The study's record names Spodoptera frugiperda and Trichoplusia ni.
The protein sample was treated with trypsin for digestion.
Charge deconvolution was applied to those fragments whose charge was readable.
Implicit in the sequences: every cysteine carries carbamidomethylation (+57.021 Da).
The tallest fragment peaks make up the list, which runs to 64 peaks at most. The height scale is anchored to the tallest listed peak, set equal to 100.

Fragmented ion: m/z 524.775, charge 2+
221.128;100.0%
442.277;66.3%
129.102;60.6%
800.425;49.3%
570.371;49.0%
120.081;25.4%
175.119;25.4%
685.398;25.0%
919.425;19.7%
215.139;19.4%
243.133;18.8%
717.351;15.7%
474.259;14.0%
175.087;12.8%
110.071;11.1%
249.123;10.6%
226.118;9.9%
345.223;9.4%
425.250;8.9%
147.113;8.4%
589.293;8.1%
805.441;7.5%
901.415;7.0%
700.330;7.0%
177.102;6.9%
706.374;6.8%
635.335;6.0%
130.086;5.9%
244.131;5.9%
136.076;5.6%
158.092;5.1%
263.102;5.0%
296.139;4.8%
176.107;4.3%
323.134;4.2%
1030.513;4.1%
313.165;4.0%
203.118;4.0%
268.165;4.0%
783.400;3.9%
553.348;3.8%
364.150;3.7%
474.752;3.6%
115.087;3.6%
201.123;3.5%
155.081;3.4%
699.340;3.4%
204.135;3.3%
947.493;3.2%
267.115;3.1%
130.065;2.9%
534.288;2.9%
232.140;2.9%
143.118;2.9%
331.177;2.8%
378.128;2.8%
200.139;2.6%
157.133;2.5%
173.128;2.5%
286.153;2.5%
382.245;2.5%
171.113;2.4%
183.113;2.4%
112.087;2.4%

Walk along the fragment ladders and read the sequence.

The neutral mass calculated from the precursor m/z 524.775 and charge 2+ is 1047.535 Da.

y ladder (C-terminus first), start = water + proton (19.018):
y1 175.119: +156.101 = R
y3 345.223: +170.104 = tentatively A + V, or G + L/I, order unknown
y4 442.277: +97.054 = P
y5 570.371: +128.094 = K
y6 685.398: +115.027 = D
y7 800.425: +115.027 = D
y8 947.493: +147.068 = F
Spacing between the final y ion and MH+: 101.05 = T

Take a proton (1.007) as the start and read the b series from the N-terminus:
b2 249.123: +248.116 = tentatively F + T, order unknown
b3 364.150: +115.027 = D

The steps fix TFDDKP{170.104}R, where a mass stands for residues that they leave open.

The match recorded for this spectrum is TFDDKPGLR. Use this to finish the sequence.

170.104: GL, 170.106 by calculation
Its calculated mass is 1047.535 Da, and the precursor gives 1047.535.

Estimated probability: 0.99
Peak assignments: 221.128 a2, 442.277 y4, 800.425 y7, 570.371 y5, 120.081 imm. F, 175.119 y1, 685.398 y6, 249.123 b2, 345.223 y3, 425.250 y4-NH3, 244.131 internal-DK, 158.092 y1-NH3, 263.102 internal-FD, 268.165 internal-PGL, 783.400 y7-NH3, 553.348 y5-NH3, 364.150 b3, 155.081 internal-PG, 947.493 y8, 143.118 internal-GL-CO, 378.128 internal-FDD, 171.113 internal-GL, 112.087 imm. R-NH3